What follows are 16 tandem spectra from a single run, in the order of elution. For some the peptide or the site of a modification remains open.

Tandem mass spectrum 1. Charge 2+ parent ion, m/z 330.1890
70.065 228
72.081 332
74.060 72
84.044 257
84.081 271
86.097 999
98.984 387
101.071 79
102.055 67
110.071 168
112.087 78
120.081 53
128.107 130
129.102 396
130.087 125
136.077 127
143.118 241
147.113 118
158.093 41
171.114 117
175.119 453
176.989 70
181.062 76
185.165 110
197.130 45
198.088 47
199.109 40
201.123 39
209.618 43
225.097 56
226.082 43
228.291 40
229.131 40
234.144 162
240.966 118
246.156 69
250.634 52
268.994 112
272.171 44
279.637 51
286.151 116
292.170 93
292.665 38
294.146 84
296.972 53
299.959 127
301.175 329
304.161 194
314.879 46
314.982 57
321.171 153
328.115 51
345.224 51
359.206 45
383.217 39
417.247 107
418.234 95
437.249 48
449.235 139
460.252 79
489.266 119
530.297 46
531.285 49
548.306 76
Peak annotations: 147.113 is y1, 234.144 is y2, 321.171 is y3, 418.234 is y4, 209.618 is y4^2, 489.266 is y5, 171.114 is b2, 129.102 is y1-H2O, 130.087 is y1-NH3, 143.118 is a2, 70.065 is imm(P), 72.081 is imm(V), 84.081 is imm(K-NH3)
ID: AVAPSSK, 0.80

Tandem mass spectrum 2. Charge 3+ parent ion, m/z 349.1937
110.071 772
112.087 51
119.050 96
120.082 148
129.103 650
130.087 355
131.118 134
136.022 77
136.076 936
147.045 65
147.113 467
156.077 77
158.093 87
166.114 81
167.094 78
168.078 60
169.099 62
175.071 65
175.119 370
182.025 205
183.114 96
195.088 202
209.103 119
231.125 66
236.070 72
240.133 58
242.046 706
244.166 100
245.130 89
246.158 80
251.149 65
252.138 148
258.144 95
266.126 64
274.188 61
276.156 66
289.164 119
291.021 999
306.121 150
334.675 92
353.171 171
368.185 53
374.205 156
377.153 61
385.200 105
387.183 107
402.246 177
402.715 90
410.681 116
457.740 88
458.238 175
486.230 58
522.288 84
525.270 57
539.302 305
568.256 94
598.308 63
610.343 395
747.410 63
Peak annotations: 175.119 is y1, 289.164 is y2, 402.246 is y3, 539.302 is y4, 610.343 is y5, 374.205 is y6^2, 402.715 is y7^2, 158.093 is y1-NH3, 245.130 is b5-H2O^2, 266.126 is int GHA, 110.071 is imm(H), 112.087 is imm(R-NH3)
ID: LQGHAHINR, 0.99
Calculated monoisotopic mass: 1044.5577 Da; Precursor error: +1.5 ppm

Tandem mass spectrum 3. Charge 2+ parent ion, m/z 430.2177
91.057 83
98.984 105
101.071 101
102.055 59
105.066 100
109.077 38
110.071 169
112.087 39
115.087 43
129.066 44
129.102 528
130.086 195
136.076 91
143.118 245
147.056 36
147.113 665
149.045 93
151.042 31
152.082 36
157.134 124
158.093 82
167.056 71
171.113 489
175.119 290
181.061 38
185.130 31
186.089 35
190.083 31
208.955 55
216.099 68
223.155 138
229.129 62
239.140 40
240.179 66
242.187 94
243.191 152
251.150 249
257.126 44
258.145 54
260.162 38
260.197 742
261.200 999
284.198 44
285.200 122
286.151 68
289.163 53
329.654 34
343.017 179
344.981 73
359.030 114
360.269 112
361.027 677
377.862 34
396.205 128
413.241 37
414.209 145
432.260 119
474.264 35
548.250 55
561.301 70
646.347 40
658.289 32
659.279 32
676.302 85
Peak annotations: no assignments
ID: no reliable match

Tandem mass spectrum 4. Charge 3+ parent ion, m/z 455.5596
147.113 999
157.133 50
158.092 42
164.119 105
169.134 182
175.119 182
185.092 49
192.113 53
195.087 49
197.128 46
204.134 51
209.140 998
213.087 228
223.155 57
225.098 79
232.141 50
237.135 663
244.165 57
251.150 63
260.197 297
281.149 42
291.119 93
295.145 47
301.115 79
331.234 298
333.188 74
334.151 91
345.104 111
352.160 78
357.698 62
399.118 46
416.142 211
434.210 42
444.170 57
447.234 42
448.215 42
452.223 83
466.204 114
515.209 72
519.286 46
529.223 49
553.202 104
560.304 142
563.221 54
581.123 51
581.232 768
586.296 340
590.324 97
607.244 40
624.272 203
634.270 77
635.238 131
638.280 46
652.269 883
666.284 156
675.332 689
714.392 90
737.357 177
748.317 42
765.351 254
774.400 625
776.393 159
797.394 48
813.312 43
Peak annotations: no assignments
ID: unknown

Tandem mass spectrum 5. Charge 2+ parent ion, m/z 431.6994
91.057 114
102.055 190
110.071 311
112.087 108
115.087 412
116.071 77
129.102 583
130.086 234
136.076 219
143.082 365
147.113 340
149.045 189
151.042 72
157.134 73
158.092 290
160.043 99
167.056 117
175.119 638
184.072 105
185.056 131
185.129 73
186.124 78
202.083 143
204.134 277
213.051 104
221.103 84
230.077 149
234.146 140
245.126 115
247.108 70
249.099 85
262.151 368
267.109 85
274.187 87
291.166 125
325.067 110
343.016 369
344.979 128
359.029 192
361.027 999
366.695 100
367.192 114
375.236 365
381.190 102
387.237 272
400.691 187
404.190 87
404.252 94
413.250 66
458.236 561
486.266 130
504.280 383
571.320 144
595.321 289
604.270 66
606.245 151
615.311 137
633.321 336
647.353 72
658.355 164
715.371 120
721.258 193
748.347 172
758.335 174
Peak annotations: 175.119 is y1, 262.151 is y2, 375.236 is y3, 504.280 is y4, 633.321 is y5, 748.347 is y6, 230.077 is b2, 158.092 is y1-NH3, 245.126 is y2-NH3, 486.266 is y4-H2O, 615.311 is y5-H2O, 213.051 is b2-NH3, 202.083 is a2, 102.055 is imm(E), 112.087 is imm(R-NH3)
ID: NDEELSR, 0.95
Calculated monoisotopic mass: 861.3828 Da; Precursor error: +1.6 ppm

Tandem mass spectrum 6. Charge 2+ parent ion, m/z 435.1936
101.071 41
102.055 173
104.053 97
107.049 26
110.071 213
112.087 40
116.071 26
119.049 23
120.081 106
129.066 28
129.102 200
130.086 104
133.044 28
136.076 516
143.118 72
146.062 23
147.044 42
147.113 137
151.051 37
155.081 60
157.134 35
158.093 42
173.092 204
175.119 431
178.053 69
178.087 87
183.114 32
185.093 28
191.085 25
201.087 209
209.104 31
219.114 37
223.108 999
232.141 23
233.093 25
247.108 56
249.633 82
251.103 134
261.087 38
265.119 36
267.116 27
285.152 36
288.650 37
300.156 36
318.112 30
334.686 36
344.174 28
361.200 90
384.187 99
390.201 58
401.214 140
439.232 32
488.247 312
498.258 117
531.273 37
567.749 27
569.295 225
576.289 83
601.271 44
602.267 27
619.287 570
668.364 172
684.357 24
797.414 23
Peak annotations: 175.119 is y1, 401.214 is y3, 488.247 is y4, 619.287 is y5, 251.103 is b2, 158.093 is y1-NH3, 384.187 is y3-NH3, 601.271 is y5-H2O, 233.093 is b2-H2O, 223.108 is a2, 185.093 is int SP, 102.055 is imm(E), 104.053 is imm(M), 112.087 is imm(R-NH3), 136.076 is imm(Y)
ID: SYMSPER, 0.70

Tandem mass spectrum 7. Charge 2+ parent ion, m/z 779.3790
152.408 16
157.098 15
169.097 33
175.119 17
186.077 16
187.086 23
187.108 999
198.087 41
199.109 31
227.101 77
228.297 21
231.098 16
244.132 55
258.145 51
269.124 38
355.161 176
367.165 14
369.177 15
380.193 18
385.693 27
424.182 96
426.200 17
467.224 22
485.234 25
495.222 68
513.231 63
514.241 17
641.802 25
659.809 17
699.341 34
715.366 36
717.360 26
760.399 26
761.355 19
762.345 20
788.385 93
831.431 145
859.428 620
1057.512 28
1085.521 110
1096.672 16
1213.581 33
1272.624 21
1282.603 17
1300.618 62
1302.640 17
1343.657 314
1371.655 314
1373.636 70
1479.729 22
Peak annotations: no assignments
ID: not identified

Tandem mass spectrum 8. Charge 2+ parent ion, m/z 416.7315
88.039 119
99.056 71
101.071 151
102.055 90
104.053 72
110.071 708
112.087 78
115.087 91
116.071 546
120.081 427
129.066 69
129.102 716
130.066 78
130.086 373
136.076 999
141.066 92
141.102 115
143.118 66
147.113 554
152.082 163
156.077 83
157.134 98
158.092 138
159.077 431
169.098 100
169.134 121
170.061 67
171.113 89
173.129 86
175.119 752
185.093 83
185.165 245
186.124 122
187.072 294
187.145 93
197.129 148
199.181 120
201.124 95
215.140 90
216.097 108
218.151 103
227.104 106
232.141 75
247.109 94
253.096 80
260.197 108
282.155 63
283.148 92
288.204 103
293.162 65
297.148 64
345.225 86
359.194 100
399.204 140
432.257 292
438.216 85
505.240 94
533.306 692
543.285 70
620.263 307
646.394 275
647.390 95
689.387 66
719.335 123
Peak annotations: 175.119 is y1, 288.204 is y2, 345.225 is y3, 432.257 is y4, 533.306 is y5, 646.394 is y6, 187.072 is b2, 158.092 is y1-NH3, 88.039 is a1, 159.077 is a2, 359.194 is int LTSG, 112.087 is imm(R-NH3)
ID: DALTSGIR, 0.95
Calculated monoisotopic mass: 831.4450 Da; Precursor error: +4.1 ppm

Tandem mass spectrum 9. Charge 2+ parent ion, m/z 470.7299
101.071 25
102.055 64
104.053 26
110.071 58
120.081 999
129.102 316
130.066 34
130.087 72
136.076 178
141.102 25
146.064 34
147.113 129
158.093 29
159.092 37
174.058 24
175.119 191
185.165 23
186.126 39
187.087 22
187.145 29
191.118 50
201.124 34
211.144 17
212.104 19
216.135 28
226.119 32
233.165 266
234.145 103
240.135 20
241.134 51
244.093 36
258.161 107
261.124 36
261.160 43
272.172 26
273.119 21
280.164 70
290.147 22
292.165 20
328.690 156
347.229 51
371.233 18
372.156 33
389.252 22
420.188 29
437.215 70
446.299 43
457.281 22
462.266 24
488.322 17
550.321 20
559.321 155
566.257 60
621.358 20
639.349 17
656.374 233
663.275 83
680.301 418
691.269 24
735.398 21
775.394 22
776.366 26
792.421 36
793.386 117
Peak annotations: 175.119 is y1, 290.147 is y2, 437.215 is y3, 566.257 is y4, 680.301 is y5, 793.386 is y6, 261.160 is b2, 158.093 is y1-NH3, 273.119 is y2-NH3, 420.188 is y3-NH3, 663.275 is y5-NH3, 776.366 is y6-NH3, 233.165 is a2, 244.093 is int NE, 102.055 is imm(E), 120.081 is imm(F)
ID: FLNEFDR, 0.95
Calculated monoisotopic mass: 939.4450 Da; Precursor error: +0.2 ppm

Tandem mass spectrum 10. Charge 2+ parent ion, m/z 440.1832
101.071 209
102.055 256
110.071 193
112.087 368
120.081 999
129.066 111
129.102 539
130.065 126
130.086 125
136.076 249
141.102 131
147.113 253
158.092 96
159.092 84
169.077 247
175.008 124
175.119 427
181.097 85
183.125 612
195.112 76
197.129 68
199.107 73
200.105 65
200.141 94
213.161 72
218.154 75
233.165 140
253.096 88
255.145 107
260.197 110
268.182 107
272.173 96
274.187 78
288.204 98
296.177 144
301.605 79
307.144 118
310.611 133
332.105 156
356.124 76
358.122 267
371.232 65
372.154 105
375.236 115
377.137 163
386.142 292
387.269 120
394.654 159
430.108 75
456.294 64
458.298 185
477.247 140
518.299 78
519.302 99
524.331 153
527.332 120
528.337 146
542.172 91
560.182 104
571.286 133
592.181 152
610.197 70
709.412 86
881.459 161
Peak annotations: no assignments
ID: no confident match

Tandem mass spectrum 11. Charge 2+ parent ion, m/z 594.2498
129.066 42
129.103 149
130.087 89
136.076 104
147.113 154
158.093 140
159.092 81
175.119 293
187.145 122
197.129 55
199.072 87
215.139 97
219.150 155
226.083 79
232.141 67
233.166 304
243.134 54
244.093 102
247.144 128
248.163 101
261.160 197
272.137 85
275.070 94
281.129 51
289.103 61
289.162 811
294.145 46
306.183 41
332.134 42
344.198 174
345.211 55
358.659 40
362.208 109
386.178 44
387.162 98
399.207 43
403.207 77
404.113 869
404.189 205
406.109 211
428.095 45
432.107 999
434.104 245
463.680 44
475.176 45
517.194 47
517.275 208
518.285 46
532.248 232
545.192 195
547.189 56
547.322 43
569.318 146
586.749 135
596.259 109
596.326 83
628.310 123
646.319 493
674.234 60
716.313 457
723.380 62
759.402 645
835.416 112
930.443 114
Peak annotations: no assignments
ID: unassigned

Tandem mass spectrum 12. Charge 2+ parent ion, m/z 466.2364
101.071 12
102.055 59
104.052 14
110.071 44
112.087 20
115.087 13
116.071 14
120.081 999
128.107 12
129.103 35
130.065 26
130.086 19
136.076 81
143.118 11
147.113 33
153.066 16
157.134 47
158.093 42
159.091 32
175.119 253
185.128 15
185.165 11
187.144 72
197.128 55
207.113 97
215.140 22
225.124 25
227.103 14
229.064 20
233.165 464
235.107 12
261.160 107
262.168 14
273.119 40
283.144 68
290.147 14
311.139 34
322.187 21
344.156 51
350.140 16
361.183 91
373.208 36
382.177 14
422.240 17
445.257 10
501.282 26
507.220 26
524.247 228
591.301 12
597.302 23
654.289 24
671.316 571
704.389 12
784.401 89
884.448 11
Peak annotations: 175.119 is y1, 290.147 is y2, 361.183 is y3, 524.247 is y4, 671.316 is y5, 784.401 is y6, 261.160 is b2, 158.093 is y1-NH3, 273.119 is y2-NH3, 344.156 is y3-NH3, 507.220 is y4-NH3, 654.289 is y5-NH3, 233.165 is a2, 207.113 is int YA-CO, 235.107 is int YA, 283.144 is int FY-CO, 311.139 is int FY, 382.177 is int FYA, 112.087 is imm(R-NH3), 120.081 is imm(F), 136.076 is imm(Y)
ID: FLFYADR, 0.99
Calculated monoisotopic mass: 930.4600 Da; Precursor error: -1.8 ppm

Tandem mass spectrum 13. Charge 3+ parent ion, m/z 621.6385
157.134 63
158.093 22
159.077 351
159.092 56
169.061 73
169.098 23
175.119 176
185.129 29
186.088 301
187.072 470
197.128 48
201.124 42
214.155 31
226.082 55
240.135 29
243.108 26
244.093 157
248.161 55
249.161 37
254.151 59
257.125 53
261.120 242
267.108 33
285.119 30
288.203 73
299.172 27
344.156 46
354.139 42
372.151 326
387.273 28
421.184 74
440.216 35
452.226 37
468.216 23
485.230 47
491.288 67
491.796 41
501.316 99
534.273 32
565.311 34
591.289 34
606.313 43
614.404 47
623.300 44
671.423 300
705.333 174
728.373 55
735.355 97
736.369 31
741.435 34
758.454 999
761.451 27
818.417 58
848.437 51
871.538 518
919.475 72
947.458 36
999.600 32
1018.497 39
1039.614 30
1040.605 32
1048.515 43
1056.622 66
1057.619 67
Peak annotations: no assignments
ID: unidentified
Part of the spectrum fits: DAGQISGLNVLR, charge 2, m/z 621.84; its peaks: 175.119 is y1, 187.072 is b2, 244.093 is b3, 288.203 is y2, 372.151 is b4, 387.273 is y3, 501.316 is y4, 671.423 is y6, 758.454 is y7, 871.538 is y8, 999.600 is y9, 1056.622 is y10

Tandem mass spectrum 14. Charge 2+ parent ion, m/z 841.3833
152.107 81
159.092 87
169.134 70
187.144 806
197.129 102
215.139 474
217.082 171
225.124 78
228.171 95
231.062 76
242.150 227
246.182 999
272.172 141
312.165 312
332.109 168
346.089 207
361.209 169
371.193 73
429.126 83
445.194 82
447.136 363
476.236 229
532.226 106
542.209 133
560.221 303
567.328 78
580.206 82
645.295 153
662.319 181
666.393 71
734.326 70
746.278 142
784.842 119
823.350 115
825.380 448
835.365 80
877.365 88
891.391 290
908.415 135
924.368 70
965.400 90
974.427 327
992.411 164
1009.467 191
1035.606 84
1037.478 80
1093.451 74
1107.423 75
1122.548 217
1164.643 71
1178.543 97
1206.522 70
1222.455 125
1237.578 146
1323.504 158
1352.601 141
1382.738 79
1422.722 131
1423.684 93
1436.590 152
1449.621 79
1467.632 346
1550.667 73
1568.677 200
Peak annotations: no assignments
ID: unidentified

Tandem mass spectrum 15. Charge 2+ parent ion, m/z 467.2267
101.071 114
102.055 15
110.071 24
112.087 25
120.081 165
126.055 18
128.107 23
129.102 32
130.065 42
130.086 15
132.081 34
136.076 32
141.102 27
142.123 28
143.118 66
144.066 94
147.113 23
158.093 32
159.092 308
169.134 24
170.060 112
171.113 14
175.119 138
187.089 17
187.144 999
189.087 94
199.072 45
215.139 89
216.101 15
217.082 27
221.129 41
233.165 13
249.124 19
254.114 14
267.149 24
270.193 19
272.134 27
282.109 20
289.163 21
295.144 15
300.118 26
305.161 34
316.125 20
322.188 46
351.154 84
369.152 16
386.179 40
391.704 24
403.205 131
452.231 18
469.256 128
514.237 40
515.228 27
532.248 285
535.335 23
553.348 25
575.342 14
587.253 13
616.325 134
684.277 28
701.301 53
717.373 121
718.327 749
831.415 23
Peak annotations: 175.119 is y1, 322.188 is y2, 469.256 is y3, 616.325 is y4, 717.373 is y5, 217.082 is b2, 158.093 is y1-NH3, 305.161 is y2-NH3, 452.231 is y3-NH3, 199.072 is b2-H2O, 300.118 is b3-H2O, 189.087 is a2, 112.087 is imm(R-NH3), 120.081 is imm(F)
ID: DTTFFFR, 0.90
Calculated monoisotopic mass: 932.4392 Da; Precursor error: -0.4 ppm

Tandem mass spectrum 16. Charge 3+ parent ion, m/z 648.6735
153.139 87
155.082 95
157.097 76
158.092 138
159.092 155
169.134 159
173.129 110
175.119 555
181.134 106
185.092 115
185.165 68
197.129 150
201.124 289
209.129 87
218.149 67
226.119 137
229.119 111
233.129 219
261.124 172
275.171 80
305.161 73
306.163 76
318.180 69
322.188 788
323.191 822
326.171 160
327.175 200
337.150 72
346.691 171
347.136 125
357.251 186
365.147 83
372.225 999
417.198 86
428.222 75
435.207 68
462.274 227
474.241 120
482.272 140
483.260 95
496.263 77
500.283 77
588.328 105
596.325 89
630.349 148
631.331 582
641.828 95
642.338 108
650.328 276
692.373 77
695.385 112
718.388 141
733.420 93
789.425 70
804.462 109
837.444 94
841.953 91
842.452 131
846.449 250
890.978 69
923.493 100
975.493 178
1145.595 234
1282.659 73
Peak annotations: no assignments
ID: unidentified

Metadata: Origin (species): Bombyx mori. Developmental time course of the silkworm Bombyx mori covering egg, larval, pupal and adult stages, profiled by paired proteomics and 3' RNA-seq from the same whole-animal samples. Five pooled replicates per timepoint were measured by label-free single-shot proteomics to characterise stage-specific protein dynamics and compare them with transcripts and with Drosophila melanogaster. Sample details: material: whole animal; time: egg, freshly laid (white); stage: egg. Proteolytic enzyme: trypsin. Setup: Orbitrap Exploris 480, HCD.